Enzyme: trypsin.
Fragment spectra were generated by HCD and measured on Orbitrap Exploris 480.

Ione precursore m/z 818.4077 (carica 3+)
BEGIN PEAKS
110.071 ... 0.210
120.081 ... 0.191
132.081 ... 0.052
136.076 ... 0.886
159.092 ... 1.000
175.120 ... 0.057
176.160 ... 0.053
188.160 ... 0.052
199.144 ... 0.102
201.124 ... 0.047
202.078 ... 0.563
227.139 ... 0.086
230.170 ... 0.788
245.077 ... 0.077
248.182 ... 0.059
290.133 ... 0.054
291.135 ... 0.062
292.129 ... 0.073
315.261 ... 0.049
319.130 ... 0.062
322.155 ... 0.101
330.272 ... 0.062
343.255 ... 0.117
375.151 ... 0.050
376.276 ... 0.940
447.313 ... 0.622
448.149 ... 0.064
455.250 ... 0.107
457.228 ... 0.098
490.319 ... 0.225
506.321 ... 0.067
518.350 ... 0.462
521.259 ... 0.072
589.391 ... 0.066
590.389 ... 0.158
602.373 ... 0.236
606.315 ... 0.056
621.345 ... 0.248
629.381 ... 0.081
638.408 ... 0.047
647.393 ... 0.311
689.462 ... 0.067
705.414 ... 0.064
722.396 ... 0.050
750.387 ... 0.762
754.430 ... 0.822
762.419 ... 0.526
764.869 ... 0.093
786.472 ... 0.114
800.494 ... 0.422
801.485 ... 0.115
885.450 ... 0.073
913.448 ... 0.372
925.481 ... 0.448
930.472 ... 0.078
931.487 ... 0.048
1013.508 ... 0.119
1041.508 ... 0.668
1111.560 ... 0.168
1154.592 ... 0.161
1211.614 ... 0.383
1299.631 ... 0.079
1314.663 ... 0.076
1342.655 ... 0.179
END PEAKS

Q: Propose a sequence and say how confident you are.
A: [+229.1629]-LYDEYQIGMWYDEAAK[+229.1629]
How sure: near certain

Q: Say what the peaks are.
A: 136.076 -> Y immonium | 159.092 -> W immonium | 230.170 -> tag ion | 245.077 -> DE internal | 292.129 -> YQ internal | 315.261 -> a1 | 343.255 -> b1 | 375.151 -> GMW internal | 376.276 -> y1 | 447.313 -> y2 | 506.321 -> b2 | 518.350 -> y3 | 621.345 -> b3 | 629.381 -> y4-H2O | 647.393 -> y4 | 722.396 -> a4 | 750.387 -> b4 | 762.419 -> y5 | 885.450 -> a5 | 913.448 -> b5 | 925.481 -> y6 | 1013.508 -> a6 | 1041.508 -> b6 | 1111.560 -> y7 | 1154.592 -> b7 | 1211.614 -> b8 | 1299.631 -> y9 | 1314.663 -> a9 | 1342.655 -> b9

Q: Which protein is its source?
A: N-acetylmuramoyl-L-alanine amidase (AOB46_20050, A0A0N0ZW36, Chryseobacterium indologenes), residues 243 to 258.

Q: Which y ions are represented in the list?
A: y1, y2, y3, y4, y5, y6, y7 and y9.